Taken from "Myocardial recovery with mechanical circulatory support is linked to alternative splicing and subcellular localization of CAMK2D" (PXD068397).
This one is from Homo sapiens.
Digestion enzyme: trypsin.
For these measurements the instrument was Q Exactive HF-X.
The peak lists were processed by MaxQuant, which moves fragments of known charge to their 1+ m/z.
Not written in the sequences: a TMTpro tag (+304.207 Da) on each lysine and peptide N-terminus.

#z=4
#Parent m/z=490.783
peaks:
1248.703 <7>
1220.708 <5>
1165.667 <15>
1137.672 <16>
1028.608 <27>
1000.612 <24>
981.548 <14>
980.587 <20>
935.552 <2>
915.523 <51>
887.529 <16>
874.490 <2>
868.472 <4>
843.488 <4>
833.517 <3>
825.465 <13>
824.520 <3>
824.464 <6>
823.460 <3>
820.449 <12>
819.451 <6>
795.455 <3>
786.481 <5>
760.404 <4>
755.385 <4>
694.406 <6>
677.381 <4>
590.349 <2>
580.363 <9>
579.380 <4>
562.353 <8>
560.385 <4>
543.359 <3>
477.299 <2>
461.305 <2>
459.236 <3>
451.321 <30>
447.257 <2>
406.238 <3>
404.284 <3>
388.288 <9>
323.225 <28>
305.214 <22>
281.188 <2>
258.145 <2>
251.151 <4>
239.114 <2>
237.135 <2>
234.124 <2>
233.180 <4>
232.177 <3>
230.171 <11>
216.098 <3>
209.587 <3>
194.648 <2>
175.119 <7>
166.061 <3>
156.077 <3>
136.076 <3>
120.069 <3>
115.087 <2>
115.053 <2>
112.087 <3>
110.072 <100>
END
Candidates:
1. VRPEEIHTNEK, almost certain
Intensity explained: 63% | Bond coverage: 9 of 10 | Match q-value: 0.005 | From protein: Myotubularin-related protein 12 (MTMR12, Q9C0I1) | Protein's organism: Homo sapiens | Precursor neutral mass: 1959.103 Da | Specificity: one end was not made by the enzyme | Residues the ladder does not order: P3-E4
Fragment assignments: {"immonium H": 110.07, "immonium R-NH3": 112.09, "int TN": 216.10, "int HT": 239.11, "int IH": 251.15, "intact tag": 305.21, "b1": 404.28, "y1": 451.32, "b2-NH3": 543.36, "b2": 560.39, "y2-H2O": 562.35, "y2": 580.36, "y3-NH3": 677.38, "y3": 694.41, "b4": 786.48, "y4": 795.46, "a5": 887.53, "b5": 915.52, "a6": 1000.61, "b6": 1028.61, "a7": 1137.67, "b7": 1165.67, "b8-H2O": 1248.70}